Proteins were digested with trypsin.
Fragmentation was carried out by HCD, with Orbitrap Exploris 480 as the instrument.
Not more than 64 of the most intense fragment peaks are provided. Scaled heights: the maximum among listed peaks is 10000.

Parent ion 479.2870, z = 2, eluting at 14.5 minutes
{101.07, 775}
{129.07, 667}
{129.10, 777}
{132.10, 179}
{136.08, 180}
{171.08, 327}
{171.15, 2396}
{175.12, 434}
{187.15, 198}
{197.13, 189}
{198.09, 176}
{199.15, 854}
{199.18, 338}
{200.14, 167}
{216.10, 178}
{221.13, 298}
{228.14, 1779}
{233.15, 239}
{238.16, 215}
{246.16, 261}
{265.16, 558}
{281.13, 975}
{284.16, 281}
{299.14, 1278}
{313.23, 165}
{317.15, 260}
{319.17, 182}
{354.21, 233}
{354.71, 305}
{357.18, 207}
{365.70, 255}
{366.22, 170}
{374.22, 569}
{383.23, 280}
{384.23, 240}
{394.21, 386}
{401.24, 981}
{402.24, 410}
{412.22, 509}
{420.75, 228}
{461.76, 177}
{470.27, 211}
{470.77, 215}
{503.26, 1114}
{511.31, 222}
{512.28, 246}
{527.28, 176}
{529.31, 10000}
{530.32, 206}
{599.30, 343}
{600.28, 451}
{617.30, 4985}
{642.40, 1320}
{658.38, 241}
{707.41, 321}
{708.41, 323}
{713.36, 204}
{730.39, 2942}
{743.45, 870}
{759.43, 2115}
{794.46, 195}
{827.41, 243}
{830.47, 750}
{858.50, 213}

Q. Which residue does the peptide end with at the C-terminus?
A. L/I, that is, leucine or isoleucine.

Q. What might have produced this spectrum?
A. VVTEKPATL
Certainty: 99%

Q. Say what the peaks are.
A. 132.10 (y1), 171.15 (a2), 199.15 (b2), 233.15 (y2), 354.21 (b7-H2O++), 383.23 (y4-H2O), 401.24 (y4), 420.75 (y8-H2O++), 470.77 (precursor-NH3++), 658.38 (y6), 707.41 (b7-H2O), 759.43 (y7), 858.50 (y8)